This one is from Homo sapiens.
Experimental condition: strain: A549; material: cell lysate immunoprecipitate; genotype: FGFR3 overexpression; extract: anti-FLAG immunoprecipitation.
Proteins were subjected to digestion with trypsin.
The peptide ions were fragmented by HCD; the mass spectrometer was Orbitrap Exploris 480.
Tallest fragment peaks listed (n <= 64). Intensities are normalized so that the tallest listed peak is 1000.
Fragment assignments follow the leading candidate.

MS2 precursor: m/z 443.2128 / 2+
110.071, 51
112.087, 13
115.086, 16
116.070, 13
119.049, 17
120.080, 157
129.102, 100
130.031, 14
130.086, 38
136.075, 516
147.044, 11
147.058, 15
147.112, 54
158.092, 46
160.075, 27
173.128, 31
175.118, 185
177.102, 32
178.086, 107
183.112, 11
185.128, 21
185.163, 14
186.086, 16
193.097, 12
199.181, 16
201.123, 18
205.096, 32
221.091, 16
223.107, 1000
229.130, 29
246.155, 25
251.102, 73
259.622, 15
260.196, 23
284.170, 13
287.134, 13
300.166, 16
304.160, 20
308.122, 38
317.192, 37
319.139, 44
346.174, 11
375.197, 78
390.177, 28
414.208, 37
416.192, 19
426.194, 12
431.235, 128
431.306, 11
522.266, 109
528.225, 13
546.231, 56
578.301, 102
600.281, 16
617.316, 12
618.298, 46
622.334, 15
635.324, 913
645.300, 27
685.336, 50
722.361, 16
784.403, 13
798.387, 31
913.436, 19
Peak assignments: 175.118 -> y1 +R | 246.155 -> y2 +A | 317.192 -> y3 +A | 431.235 -> y4 +N | 578.301 -> y5 +F | 635.324 -> y6 +G | 798.387 -> y7 +Y | 251.102 -> b2 +SY | 308.122 -> b3 +G | 158.092 -> y1-NH3 | 229.130 -> y2-NH3 | 300.166 -> y3-NH3 | 414.208 -> y4-NH3 | 618.298 -> y6-NH3 | 223.107 -> a2 | 177.102 -> GF-CO internal | 186.086 -> NA internal | 193.097 -> YG-CO internal | 205.096 -> GF internal | 221.091 -> YG internal | 319.139 -> GFN internal | 390.177 -> GFNA internal | 112.087 -> Imm-R-NH3 | 120.080 -> Imm-F | 136.075 -> Imm-Y
Sequences that fit:
  SYGFNAAR: almost certain, 99%
Modified residues: none
Formula: C39H56N12O12
Calculated monoisotopic mass: 884.4141 Da
Explained intensity: 76%
Protein match: DNA mismatch repair protein Msh6 (MSH6, P52701)
Protein positions: 1297-1304
Neutral mass: 884.411 Da